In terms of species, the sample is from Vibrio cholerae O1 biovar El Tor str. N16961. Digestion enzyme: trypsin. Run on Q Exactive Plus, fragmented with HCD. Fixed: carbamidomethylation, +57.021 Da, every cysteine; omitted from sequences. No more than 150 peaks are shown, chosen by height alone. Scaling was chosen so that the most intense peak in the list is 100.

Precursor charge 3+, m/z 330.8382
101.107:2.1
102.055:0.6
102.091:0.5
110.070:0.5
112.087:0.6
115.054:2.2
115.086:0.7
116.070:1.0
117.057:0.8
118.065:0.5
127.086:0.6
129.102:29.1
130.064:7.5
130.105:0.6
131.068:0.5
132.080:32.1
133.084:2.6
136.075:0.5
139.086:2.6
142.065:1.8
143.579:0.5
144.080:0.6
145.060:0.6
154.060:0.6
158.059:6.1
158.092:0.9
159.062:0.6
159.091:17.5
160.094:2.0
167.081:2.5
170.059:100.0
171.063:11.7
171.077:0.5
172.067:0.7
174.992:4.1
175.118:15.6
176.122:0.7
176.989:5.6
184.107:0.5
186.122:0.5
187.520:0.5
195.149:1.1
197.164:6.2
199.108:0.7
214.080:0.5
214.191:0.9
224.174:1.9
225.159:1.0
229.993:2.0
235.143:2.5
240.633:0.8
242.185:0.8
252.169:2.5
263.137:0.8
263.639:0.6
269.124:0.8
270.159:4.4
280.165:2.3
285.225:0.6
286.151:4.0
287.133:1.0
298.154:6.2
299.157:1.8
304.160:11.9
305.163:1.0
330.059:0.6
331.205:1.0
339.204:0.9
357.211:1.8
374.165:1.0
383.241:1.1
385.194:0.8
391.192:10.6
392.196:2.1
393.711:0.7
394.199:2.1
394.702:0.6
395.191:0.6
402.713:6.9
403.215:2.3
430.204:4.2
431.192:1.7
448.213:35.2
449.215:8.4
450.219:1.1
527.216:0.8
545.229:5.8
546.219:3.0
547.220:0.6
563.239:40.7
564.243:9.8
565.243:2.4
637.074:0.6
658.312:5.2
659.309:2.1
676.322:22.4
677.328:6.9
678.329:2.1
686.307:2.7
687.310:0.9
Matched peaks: 563.24 [y5+], 448.21 [y4+], 676.32 [y6+], 159.09 [imm. W], 175.12 [y1+], 304.16 [y2+], 391.19 [y3+], 564.24 [y5+ 13C], 449.22 [y4+ 13C], 402.71 [y7++], 677.33 [y6+ 13C], 298.15 [b2-NH3+], 545.23 [y5-H2O+], 658.31 [y6-H2O+], 430.20 [y4-H2O+], 286.15 [y2-H2O+], 565.24 [y5+ 13C2], 403.22 [y7++ 13C], 392.20 [y3+ 13C], 659.31 [y6-H2O+ 13C], 394.20 [y7-NH3++], 678.33 [y6+ 13C2], 101.11 [imm. K], 160.09 [imm. W 13C], 357.21 [internal KID], 299.16 [b2-NH3+ 13C], 450.22 [y4+ 13C2], 305.16 [y2+ 13C], 374.17 [y3-NH3+], 287.13 [y2-NH3+], 214.19 [internal KI-CO], 158.09 [b2++], 242.19 [internal KI], 393.71 [y7-H2O++], 176.12 [y1+ 13C], 145.06 [internal GS], 112.09 [imm. R-NH3], 102.06 [imm. E], 394.70 [y7-NH3++ 13C], 143.58 [y2-H2O++]
Match: WKIDGSER
Est. probability: 99%
Competing matches: none
Mods: none
Precursor mass error: -0.3 ppm
Bonds covered: 7 of 7
Order not fixed by the main ion series: none